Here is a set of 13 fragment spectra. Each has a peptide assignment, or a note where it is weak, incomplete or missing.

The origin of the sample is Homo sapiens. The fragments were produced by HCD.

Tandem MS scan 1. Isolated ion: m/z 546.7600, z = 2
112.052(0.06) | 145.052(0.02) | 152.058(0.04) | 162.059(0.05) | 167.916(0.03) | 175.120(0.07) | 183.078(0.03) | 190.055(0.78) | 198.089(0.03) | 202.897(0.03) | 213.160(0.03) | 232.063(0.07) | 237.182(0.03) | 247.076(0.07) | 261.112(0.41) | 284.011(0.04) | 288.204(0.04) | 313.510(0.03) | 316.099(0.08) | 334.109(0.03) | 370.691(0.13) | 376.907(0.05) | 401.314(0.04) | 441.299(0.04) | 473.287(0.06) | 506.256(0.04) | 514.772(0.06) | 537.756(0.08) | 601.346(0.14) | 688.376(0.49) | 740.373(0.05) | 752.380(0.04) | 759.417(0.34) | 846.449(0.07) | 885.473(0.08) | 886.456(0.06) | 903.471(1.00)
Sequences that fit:
1. [Acetyl]-M[Oxidation]GSASQANIR (90%)
Modifications: acetylation on the N-terminus and oxidation on M1
Intensity explained: 70%
Species: Homo sapiens
Observed mass: 1091.505 Da
Residues the ladder does not order: A7-N8
Labelled peaks: y9 903.471, b1 190.055, y6 688.376, y7 759.417, y5 601.346, b3-18 316.099, parent-18(2+) 537.756, y1 175.120, y8 846.449, b2 247.076, y4 473.287, a1 162.059, y2 288.204, b3 334.109, b2-64 183.078

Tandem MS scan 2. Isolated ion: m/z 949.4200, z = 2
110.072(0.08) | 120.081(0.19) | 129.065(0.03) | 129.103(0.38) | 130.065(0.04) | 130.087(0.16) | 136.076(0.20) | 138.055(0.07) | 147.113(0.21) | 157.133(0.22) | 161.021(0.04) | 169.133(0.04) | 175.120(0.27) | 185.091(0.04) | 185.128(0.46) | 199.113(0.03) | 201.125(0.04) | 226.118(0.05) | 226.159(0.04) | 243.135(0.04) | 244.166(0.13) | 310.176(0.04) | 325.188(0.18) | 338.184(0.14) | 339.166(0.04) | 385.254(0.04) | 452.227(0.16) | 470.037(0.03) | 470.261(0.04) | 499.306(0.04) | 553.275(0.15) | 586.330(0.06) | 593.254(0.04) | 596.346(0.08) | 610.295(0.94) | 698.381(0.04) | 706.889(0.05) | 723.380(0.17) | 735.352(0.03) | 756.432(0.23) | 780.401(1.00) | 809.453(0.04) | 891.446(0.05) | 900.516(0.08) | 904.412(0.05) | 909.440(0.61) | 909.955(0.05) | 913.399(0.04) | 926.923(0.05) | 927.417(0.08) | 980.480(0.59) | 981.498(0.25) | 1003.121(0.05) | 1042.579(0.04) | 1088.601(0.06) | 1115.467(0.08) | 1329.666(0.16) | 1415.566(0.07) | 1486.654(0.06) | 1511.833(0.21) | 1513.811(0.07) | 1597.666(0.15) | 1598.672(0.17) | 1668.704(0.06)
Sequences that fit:
1. [Acetyl]-AAC[Carbamidomethyl]LEGNC[Carbamidomethyl]AEGLGTNYR (99%)
Modifications: acetylation on the N-terminus, carbamidomethylation on C3 and carbamidomethylation on C8
Intensity explained: 46%
Species: Homo sapiens
Observed mass: 1896.825 Da
Residues the ladder does not order: A1-A2, C3-C8
Labelled peaks: y7 780.401, y5 610.295, y8 909.440, y9 980.480, y1 175.120, immonium Y 136.076, y6 723.380, y3 452.227, y4 553.275, y2 338.184, b2 185.091, internal LE 243.135

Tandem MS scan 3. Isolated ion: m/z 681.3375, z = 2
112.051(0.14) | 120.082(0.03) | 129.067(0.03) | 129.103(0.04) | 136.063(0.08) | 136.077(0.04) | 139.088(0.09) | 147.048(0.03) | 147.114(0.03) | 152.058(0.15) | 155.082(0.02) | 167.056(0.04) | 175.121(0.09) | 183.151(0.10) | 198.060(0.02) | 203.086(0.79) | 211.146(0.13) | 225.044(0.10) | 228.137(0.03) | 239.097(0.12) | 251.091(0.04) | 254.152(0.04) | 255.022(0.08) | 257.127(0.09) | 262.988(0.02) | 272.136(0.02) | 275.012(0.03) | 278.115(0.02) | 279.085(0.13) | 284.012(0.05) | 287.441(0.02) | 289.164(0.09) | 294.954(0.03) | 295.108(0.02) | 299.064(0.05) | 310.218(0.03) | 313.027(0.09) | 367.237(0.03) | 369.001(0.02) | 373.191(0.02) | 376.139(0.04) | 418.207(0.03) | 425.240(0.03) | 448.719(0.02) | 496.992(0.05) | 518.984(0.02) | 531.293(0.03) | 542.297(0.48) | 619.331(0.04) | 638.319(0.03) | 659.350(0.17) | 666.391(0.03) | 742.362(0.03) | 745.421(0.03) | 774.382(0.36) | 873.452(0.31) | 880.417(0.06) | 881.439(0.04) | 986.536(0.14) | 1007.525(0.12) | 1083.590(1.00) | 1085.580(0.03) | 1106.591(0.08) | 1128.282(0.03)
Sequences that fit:
1. M[Oxidation]MPLVDQLENR (60%)
2. MM[Oxidation]PLVDQLENR (35%)
Too few site-determining ions to place the modification firmly.
Species: Homo sapiens
Observed mass: 1360.660 Da
Labelled peaks (top candidate): y9 1083.590, y9(2+) 542.297, y6 774.382, y7 873.452, y5 659.350, y8 986.536, b2 279.085, internal PL 211.146, internal PL-28 183.151, y2 289.164, y1 175.121, b3 376.139, a2 251.091, internal PLVD 425.240, internal PLV 310.218, y4 531.293, y3 418.207, internal PLVDQL 666.391, y2-17 272.136

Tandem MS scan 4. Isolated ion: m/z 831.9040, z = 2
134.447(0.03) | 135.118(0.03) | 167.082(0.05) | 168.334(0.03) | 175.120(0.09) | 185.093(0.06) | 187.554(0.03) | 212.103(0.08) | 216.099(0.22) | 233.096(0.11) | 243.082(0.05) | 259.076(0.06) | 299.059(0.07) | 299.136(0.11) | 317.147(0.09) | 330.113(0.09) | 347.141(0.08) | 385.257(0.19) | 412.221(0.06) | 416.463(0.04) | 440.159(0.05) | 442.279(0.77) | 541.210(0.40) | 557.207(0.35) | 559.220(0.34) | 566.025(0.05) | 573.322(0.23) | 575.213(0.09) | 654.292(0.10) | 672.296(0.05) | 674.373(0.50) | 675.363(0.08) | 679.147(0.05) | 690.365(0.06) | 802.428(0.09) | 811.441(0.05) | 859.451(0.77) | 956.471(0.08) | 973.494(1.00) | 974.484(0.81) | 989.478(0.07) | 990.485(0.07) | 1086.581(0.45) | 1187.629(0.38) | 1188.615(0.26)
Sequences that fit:
1. Q[Deamidated]MSQTLNGQTMGPLR (80%)
2. QMSQ[Deamidated]TLNGQTMGPLR (20%)
Too few site-determining ions to place the modification firmly.
Species: Homo sapiens
Observed mass: 1661.793 Da
Labelled peaks (top candidate): y9 973.494, y4 442.279, y8 859.451, y6 674.373, y10 1086.581, y11 1187.629, b5-18 559.220, y5 573.322, internal SQ 216.099, y3 385.257, internal SQT-18 299.136, a2 233.096, y1 175.120, y7 802.428, internal SQT 317.147, b3-18 330.113, y9-17 956.471, internal MSQ 347.141, b2-18 243.082

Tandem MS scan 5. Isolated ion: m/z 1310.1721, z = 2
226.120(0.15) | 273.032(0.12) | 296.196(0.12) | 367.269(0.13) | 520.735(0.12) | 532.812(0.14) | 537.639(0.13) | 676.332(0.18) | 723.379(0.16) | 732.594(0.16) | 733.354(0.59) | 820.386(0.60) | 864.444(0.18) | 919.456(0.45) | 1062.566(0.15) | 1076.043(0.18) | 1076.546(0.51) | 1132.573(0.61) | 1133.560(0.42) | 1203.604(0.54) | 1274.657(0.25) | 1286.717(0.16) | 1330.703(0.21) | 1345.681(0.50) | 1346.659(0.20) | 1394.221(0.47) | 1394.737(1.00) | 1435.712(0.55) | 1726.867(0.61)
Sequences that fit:
1. [Acetyl]-QPAVAAGAGQPAGGVAAAGGVVSGPSTSER (90%)
Modifications: acetylation on the N-terminus
Intensity explained: 35%
Species: Homo sapiens
Observed mass: 2618.330 Da
Residues the ladder does not order: Q1-V15, G19-V21, P25-R30
Labelled peaks: y12 1132.573, y8 820.386, y7 733.354, y13 1203.604, y9 919.456, b15 1274.657, y6 676.332, internal QP 226.120

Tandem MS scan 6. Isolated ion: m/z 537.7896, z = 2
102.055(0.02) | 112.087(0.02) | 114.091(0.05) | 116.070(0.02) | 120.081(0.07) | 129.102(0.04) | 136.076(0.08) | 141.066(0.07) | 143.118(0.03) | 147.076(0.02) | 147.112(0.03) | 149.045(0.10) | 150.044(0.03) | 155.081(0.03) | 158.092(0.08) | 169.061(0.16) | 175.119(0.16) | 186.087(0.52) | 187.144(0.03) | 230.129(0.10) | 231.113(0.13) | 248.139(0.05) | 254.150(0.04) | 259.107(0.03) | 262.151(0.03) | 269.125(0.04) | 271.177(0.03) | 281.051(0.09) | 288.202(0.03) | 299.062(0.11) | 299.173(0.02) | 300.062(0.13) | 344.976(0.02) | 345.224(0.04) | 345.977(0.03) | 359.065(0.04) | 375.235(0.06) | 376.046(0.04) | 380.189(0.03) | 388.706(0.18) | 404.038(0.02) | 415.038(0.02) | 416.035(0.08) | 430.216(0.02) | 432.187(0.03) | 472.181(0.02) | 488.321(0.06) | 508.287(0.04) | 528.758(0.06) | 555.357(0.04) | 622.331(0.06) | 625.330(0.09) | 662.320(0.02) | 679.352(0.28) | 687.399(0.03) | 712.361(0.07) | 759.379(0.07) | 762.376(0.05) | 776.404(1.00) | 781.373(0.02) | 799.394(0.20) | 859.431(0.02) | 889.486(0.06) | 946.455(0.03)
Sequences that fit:
1. ANLPGNYGLR (99%)
Modifications: none
Intensity explained: 57%
Species: Homo sapiens
Observed mass: 1073.565 Da
Residues the ladder does not order: A1-N2
Labelled peaks: y7 776.404, b2 186.087, y6 679.352, y7(2+) 388.706, b2-17 169.061, y1 175.119, immonium Y 136.076, a2 158.092, y7-17 759.379, y5 622.331, y8 889.486, y3 345.224, internal PGN 269.125, y4 508.287, a3 271.177, internal PGNY 432.187, internal PG 155.081, y7-17(2+) 380.189, y2 288.202, immonium R-17 112.087, b3 299.173, y6-17 662.320

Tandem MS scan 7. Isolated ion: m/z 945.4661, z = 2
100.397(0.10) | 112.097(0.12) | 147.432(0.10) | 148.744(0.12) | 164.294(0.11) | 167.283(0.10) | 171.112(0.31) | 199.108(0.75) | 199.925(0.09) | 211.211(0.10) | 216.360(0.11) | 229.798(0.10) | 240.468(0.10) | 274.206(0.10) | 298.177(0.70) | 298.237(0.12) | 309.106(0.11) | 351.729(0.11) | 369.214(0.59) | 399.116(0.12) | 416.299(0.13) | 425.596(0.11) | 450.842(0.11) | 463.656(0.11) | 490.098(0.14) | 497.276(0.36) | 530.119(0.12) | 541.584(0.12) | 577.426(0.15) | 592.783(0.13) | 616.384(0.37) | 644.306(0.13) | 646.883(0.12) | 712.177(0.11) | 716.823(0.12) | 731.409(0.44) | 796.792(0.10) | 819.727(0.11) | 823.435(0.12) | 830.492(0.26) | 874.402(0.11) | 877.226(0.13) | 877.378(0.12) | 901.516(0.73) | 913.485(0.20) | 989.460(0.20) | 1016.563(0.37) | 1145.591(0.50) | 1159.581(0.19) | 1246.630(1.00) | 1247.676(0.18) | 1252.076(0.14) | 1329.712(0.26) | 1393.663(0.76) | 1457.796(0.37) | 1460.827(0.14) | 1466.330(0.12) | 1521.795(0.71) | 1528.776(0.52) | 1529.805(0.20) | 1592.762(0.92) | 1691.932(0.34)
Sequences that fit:
1. TPVAQM[Oxidation]TEDAVDAERLK (99%)
Modifications: oxidation on M6
Intensity explained: 50%
Species: Homo sapiens
Observed mass: 1888.918 Da
Residues the ladder does not order: T1-P2, A10-V11, A13-E14, R15-K17
Labelled peaks: y11 1246.630, y14 1592.762, y12 1393.663, b2 199.108, y8 901.516, b3 298.177, b4 369.214, y10 1145.591, y6 731.409, y5 616.384, b5 497.276, a2 171.112, b6 644.306, y3 416.299, b8 874.402

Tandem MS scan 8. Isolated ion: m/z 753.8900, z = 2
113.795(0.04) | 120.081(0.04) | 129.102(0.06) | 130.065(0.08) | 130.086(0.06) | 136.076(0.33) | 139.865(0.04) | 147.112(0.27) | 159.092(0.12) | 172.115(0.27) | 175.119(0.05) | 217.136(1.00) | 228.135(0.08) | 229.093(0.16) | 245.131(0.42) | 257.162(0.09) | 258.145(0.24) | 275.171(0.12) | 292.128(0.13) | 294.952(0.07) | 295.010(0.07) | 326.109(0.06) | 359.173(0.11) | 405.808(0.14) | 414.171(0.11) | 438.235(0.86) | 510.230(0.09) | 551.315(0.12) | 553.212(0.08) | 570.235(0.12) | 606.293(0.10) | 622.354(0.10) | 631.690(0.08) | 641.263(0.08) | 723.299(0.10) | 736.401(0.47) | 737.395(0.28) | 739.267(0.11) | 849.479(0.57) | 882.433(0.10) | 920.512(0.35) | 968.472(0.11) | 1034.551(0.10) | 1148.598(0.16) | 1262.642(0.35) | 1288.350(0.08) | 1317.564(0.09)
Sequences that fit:
1. MLNNNALNAIYQK (99%)
Modifications: none
Intensity explained: 75%
Species: Homo sapiens
Observed mass: 1505.765 Da
Residues the ladder does not order: M1-L2
Labelled peaks: a2 217.136, y3 438.235, y7 849.479, y6 736.401, b2 245.131, y11 1262.642, y8 920.512, immonium Y 136.076, y1 147.112, y2-17 258.145, internal NN 229.093, y10 1148.598, internal YQ 292.128, y2 275.171, b5-17 570.235, y4 551.315, internal NNNA 414.171, b3 359.173, y9 1034.551, y5 622.354, y2-18 257.162, internal LN 228.135, b6-17 641.263, y1-17 130.086, y1-18 129.102

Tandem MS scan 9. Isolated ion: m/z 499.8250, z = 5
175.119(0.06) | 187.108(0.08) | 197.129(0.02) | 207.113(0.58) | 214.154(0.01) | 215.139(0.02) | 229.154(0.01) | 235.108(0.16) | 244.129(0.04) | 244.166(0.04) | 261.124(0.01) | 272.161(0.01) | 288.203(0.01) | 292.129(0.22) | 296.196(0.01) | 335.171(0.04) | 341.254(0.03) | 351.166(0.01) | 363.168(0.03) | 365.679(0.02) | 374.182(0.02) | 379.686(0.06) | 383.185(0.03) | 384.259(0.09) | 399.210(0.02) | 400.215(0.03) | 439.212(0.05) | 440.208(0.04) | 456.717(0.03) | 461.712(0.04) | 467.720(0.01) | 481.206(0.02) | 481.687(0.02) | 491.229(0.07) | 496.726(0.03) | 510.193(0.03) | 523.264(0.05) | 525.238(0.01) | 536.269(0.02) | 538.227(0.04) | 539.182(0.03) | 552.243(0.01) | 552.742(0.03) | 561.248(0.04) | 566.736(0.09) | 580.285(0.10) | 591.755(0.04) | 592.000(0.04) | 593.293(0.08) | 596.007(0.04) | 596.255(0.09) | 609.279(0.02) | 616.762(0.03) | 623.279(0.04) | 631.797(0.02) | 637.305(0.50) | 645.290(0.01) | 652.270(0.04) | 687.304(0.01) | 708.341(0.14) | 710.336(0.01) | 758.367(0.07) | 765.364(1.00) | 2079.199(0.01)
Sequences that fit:
1. GLGGHDDLHDDLQEDFHGHSHR with an M+1 precursor (90%)
Modifications: none
Intensity explained: 13%
Species: Homo sapiens
Observed mass: 2494.089 Da (M+1 peak)
Residues the ladder does not order: G1-D7, H9-D11, S20-H21
Labelled peaks: b11(2+) 566.736, y5 593.293, y1 175.119, y7(2+) 439.212, b7 652.270, y9(2+) 561.248, b12(2+) 623.279, y8(2+) 496.726, y9-18(2+)+i 552.742, y10-17(2+) 616.762, b8(2+) 383.185, y3 399.210, y6(2+) 365.679, internal HDDL 481.206, y4 536.269, y9-18(2+) 552.243, b13(2+) 687.304

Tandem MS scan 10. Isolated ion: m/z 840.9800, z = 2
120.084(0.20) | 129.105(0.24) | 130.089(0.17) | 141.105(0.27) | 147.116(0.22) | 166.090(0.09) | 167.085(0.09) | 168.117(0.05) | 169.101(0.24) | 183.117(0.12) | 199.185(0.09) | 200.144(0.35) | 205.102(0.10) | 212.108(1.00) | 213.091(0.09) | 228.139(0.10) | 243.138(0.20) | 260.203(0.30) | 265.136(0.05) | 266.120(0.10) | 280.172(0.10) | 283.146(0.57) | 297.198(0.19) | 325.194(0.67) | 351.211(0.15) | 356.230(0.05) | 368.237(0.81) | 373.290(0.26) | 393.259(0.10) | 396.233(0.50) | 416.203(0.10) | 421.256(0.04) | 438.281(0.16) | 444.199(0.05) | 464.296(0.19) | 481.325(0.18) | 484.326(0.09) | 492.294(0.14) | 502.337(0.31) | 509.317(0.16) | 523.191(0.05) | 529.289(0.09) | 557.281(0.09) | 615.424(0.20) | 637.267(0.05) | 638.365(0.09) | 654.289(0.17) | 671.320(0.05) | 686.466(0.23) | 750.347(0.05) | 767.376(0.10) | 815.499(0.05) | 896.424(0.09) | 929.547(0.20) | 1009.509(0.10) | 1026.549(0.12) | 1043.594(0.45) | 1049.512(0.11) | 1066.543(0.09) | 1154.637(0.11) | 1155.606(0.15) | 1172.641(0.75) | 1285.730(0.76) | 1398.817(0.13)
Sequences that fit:
1. APNILENKEGLELLK (90%)
Modifications: none
Intensity explained: 23%
Species: Homo sapiens
Observed mass: 1679.945 Da
Residues the ladder does not order: A1-N3, K8-E9, L11-K15
Labelled peaks: y11 1285.730, y10 1172.641, y9 1043.594, y8 929.547, b5 509.317, y10-17 1155.606, y12 1398.817, b10-17 1049.512, y10-18 1154.637, b9 1009.509, b10 1066.543

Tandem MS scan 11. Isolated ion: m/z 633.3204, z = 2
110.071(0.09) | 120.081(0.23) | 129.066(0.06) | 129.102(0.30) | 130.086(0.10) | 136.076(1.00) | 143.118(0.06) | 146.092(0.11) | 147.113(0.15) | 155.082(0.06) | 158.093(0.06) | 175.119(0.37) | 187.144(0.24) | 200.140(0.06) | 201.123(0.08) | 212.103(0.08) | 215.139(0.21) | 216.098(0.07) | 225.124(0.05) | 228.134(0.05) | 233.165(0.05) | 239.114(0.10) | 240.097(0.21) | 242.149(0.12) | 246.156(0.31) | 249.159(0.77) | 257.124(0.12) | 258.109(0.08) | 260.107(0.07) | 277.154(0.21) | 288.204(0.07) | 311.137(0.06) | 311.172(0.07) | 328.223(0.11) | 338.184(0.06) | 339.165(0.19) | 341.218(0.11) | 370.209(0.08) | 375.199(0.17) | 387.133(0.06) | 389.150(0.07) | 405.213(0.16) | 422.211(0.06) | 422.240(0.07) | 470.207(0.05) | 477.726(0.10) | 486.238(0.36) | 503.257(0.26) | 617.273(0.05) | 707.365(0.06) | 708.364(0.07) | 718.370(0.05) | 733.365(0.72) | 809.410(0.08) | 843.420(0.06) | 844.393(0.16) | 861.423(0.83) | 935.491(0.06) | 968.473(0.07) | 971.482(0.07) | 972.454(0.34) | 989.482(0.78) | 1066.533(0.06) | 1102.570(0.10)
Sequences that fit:
1. YLQQVMQEAR (99%)
Modifications: none
Intensity explained: 65%
Species: Homo sapiens
Observed mass: 1264.626 Da
Residues the ladder does not order: V5-M6
Labelled peaks: immonium Y 136.076, y7 861.423, y8 989.482, a2 249.159, y6 733.365, y1 175.119, y8-17 972.454, y2 246.156, y4 503.257, b2 277.154, internal QE-18 240.097, y3 375.199, y7-17 844.393, b3 405.213, internal LQ 242.149, internal QQ 257.124, y9 1102.570, internal QE 258.109, internal LQQ 370.209, internal MQE 389.150, internal MQ 260.107, internal QV-28 200.140, y7-18 843.420, y1-17 158.093, y7-18(2+) 422.211, y5-17 617.273, internal QV 228.134

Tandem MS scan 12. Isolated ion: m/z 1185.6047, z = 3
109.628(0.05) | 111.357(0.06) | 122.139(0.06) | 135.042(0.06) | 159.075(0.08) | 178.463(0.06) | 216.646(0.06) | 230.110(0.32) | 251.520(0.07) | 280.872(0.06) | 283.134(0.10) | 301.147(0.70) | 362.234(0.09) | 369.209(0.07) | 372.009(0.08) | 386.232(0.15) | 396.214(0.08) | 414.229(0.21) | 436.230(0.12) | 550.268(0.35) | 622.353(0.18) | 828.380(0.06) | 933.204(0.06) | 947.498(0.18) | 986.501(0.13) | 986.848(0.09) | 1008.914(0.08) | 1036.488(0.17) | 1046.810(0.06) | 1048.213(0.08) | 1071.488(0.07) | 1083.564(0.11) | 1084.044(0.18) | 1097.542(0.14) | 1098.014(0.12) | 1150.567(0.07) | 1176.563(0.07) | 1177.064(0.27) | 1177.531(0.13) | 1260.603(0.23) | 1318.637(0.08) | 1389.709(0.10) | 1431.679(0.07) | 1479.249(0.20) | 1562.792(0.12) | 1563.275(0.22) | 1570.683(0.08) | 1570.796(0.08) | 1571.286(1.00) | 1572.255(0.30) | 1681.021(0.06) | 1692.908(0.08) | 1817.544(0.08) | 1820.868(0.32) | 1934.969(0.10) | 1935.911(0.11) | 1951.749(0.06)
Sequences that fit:
1. SAAALPSPILNPDIPYN[Deamidated]QLFINNEWQDAVSKK (45%)
2. SAAALPSPILNPDIPYNQ[Deamidated]LFINNEWQDAVSKK (30%)
3. SAAALPSPILNPDIPYNQLFINN[Deamidated]EWQDAVSKK (5%)
Too few site-determining ions to place the modification firmly.
Observed mass: 3553.792 Da
Labelled peaks (top candidate): y27(2+) 1571.286, b4 301.147, b3 230.110, y21(2+) 1260.603, b5 414.229, y25(2+) 1479.249, internal PSPILN 622.353, y27-17(2+) 1562.792, y18(2+) 1098.014, b4-18 283.134, y16 1934.969, y3 362.234, y11 1318.637, b5-18 396.214, b2 159.075, internal ALPS 369.209

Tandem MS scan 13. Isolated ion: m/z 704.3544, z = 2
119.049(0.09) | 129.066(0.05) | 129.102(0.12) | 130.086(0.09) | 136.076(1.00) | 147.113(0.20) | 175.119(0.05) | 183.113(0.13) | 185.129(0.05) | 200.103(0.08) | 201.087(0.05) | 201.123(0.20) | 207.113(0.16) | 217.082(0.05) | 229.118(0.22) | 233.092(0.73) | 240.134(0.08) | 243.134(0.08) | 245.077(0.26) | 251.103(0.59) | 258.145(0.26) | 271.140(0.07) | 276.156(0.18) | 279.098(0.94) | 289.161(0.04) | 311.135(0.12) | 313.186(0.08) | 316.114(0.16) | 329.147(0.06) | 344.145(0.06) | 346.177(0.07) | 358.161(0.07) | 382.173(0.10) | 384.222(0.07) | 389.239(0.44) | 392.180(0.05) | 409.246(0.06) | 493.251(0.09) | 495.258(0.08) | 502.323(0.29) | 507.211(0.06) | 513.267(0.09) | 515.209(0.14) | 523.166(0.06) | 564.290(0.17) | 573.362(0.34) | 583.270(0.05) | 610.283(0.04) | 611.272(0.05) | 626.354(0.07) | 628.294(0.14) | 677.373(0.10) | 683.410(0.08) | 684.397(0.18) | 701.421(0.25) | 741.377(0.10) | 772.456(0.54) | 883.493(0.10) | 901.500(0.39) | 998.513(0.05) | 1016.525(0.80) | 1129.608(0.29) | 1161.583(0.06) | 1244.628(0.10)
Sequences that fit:
1. YDIDEAQALLEK (99%)
Modifications: none
Intensity explained: 76%
Species: Homo sapiens
Observed mass: 1406.694 Da
Residues the ladder does not order: none
Labelled peaks: immonium Y 136.076, b2 279.098, y9 1016.525, a2 251.103, y7 772.456, y3 389.239, y8 901.500, y5 573.362, y4 502.323, y10 1129.608, y2-18 258.145, internal DE 245.077, y6 701.421, internal DI 229.118, y1 147.113, internal DI-28 201.123, y6-17 684.397, y2 276.156, internal DEA 316.114, y1-18 129.102, internal EAQ-18 311.135, y11 1244.628, y8-18 883.493, y1-17 130.086, internal AQ 200.103, internal LE 243.134, internal QAL 313.186, y6-18 683.410, internal AQA 271.140, internal AQAL 384.222, internal IDE 358.161, internal DID 344.145, b4 507.211, internal EAQ 329.147, internal AL 185.129, internal DE-28 217.082, internal EA 201.087, b3 392.180, y9-18 998.513